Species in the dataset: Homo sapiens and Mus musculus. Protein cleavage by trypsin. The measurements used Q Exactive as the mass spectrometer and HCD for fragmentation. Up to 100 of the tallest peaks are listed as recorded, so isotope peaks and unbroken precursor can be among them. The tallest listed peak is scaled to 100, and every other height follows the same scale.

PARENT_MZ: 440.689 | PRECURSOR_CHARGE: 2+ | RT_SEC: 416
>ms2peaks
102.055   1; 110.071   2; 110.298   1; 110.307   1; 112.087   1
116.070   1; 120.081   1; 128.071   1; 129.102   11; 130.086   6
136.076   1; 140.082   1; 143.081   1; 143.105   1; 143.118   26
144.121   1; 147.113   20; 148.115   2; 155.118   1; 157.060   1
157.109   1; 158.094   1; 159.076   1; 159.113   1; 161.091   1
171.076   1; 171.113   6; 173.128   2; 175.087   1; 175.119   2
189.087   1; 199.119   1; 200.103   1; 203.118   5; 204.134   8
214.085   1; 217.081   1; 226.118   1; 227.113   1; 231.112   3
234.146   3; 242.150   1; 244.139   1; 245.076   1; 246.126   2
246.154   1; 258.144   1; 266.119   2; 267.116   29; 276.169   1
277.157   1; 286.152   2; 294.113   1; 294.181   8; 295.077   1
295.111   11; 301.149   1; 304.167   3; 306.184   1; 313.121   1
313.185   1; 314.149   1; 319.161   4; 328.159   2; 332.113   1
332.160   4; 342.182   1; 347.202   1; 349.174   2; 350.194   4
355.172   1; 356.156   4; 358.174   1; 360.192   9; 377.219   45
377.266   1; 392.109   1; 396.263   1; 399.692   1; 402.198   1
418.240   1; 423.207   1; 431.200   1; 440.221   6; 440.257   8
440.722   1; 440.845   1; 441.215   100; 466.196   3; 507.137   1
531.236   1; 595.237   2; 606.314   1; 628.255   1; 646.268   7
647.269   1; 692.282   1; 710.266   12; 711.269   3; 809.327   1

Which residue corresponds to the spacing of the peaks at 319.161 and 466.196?
The gap comes to 147.035. The residue that fits is methionine (M) with oxidation, residue mass 147.035.

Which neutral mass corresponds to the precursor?
Subtract 1.00728 from the m/z and multiply the result by 2: 879.363 Da.

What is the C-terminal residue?
Lysine, symbol K.

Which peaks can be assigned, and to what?
a2 (143.118), y1 (147.113), y6 (710.266), y1-H2O (129.102), y2 (204.134), y6-CH4SO (646.268), y1-NH3 (130.086), b2 (171.113), y3 (319.161), y6 M+1 (711.269), y4 (466.196), y5 (595.237), y1 M+1 (148.115), y6-CH4SO M+1 (647.269), y4-CH4SO (402.198), a3 (258.144), imm. E (102.055), a2 M+1 (144.121), internal-DEM[Oxidation] (392.109), y3-H2O (301.149), y7 (809.327), internal-DEM[Oxidation]N[Deamidated] (507.137)

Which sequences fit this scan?
AVDEM[Oxidation]N[Deamidated]GK - 99%

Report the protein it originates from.
Polyadenylate-binding protein 1 (PABPC1, P11940, Homo sapiens), residues 247 to 254 (other genes whose proteins hold it: 4).

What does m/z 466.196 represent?
mz=466.196; ion=y4; description=the last 4 residues (MNGK), charge 1+